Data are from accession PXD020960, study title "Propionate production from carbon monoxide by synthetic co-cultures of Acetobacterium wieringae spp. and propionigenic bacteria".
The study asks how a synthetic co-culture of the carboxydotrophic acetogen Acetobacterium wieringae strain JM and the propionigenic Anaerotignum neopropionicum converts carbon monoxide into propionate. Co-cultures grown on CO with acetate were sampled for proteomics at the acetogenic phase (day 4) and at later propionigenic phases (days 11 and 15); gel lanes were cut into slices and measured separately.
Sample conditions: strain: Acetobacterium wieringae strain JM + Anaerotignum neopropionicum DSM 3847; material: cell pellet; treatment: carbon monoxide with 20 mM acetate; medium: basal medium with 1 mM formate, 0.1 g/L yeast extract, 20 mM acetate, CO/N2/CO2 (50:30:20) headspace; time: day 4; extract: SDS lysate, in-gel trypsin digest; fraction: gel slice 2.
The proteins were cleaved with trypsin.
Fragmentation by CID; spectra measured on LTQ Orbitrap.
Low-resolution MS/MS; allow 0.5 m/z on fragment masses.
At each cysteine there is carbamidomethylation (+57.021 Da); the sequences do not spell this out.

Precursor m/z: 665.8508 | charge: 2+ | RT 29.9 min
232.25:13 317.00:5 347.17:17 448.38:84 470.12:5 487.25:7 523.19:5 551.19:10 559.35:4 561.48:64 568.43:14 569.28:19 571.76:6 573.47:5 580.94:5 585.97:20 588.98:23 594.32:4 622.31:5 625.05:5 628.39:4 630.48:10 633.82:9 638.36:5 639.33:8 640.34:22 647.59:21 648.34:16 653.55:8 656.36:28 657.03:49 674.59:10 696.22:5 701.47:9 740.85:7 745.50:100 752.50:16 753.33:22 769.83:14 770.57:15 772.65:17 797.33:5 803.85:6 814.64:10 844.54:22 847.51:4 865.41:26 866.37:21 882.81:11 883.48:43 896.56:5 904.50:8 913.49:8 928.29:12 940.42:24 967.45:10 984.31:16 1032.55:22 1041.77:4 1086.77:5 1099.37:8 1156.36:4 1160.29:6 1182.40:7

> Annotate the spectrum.
y2 232.25, y3 347.17, y4 448.38, b5-NH3 470.12, b5 487.25, y5 561.48, b6-H2O 568.43, b6-NH3 569.28, y11 2+ 580.94, b7-H2O 639.33, b7-NH3 640.34, y6-H2O 656.36, p-H2O 2+ 657.03, y6 674.59, y7 745.50, b8-H2O 752.50, b8-NH3 753.33, b8 770.57, y8 844.54, b9-H2O 865.41, b9 883.48, y9-H2O 913.49, b10-NH3 967.45

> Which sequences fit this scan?
GLDNSVALITDGR (0.99)

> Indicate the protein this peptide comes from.
Dihydroxy-acid dehydratase (ilvD_1, A0A136WDU4, Anaerotignum neopropionicum), residues 455 to 467.